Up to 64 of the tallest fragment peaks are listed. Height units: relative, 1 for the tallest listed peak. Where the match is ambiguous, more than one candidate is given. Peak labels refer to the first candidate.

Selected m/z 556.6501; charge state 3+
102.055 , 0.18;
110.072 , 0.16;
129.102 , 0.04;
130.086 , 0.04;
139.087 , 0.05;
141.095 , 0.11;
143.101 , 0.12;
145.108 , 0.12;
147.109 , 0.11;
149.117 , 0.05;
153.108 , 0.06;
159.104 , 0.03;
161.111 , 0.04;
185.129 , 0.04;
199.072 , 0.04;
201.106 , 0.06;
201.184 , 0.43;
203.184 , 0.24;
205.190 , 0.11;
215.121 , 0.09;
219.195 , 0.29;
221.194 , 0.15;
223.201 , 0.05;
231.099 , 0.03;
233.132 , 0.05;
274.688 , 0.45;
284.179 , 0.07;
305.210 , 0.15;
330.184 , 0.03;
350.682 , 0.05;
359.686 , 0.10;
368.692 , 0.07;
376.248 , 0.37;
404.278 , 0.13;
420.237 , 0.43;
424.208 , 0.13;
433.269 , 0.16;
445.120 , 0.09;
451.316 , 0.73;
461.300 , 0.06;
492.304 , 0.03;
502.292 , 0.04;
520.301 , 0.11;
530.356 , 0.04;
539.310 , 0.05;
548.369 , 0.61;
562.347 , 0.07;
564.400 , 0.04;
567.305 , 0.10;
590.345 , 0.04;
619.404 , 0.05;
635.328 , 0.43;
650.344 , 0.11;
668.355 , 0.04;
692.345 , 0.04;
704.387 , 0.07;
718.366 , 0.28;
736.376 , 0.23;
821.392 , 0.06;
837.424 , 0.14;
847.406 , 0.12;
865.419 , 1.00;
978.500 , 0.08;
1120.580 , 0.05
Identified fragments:
451.316 y1
548.369 y2
274.688 y2^2
619.404 y3
376.248 b1
433.269 b2
520.301 b3
635.328 b4
736.376 b5
865.419 b6
978.500 b7
1120.580 b9
530.356 y2-H2O
502.292 b3-H2O
718.366 b5-H2O
847.406 b6-H2O
492.304 a3
837.424 a6
185.129 internal-LA
231.099 internal-TE
102.055 imm. E
305.210 whole tag
Ranking: {"[iTRAQ8plex]-AGSDTELAAPK[iTRAQ8plex]": "99%"}
Modifications: an iTRAQ 8-plex tag on the N-terminus and an iTRAQ 8-plex tag on K11
Elemental formula: C58[13C]14H122N18[15N]2O24
Calculated mass: 1666.9351 Da
Explained intensity: 56%
Bonds covered: 10 of 10
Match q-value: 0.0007
Precursor neutral mass: 1666.928 Da
Residues the ladder does not order: none

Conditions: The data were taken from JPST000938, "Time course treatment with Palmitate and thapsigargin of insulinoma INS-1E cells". Organism of origin: Rattus rattus. Conditions of this sample: material: INS-1E insulinoma cells; strain: INS-1E. Proteolytic enzyme: trypsin. Instrument: LTQ Orbitrap Velos (fragmentation by HCD).